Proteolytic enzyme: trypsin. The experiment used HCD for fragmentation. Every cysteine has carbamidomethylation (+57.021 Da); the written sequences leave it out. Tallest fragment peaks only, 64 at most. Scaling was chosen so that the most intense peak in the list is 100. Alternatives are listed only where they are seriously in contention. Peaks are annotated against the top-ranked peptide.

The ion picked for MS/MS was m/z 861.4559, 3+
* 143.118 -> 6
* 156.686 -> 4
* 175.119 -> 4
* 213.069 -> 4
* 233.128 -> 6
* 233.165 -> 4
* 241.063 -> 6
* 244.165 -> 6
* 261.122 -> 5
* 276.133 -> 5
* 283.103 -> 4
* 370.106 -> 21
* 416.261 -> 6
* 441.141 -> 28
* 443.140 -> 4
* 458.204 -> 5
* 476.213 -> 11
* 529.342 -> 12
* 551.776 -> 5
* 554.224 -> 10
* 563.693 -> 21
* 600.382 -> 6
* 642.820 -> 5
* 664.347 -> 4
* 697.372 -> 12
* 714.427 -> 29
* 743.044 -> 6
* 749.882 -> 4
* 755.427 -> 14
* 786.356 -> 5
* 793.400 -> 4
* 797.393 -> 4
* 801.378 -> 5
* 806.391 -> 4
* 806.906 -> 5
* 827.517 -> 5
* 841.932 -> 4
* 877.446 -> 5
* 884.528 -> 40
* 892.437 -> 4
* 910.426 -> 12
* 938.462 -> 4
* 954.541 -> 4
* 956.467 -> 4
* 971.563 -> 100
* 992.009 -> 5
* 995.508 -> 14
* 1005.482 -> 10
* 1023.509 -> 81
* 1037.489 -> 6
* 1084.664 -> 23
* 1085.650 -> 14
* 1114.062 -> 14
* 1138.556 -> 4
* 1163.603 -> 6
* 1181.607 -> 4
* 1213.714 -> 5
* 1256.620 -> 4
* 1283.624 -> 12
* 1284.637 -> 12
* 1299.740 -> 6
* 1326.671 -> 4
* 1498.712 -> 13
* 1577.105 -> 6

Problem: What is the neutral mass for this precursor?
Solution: 2581.346 Da; that is (m/z − 1.00728) times 3.

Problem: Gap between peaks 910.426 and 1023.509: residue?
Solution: Gap: 113.083 | Match: leucine or isoleucine (L/I) | Residue mass: 113.084

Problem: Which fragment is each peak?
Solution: 175.119 = y1, 233.128 = internal PY-28, 261.122 = internal PY, 416.261 = y3, 476.213 = internal PYSQ, 529.342 = y4, 551.776 = b10-18(2+), 600.382 = y5, 714.427 = y6, 797.393 = b14-18(2+), 827.517 = y7, 884.528 = y8, 910.426 = b8, 954.541 = y9-17, 971.563 = y9, 995.508 = a9, 1023.509 = b9, 1283.624 = b11, 1284.637 = b11 isotope, 1299.740 = y12, 1498.712 = b13

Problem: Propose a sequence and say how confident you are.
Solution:
1. TTETYRASLPYSQISGLNALQLR	0.99

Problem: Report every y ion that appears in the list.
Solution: y1, y3, y4, y5, y6, y7, y8, y9 and y12.

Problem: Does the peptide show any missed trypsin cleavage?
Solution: Yes: after R6 (1 in all).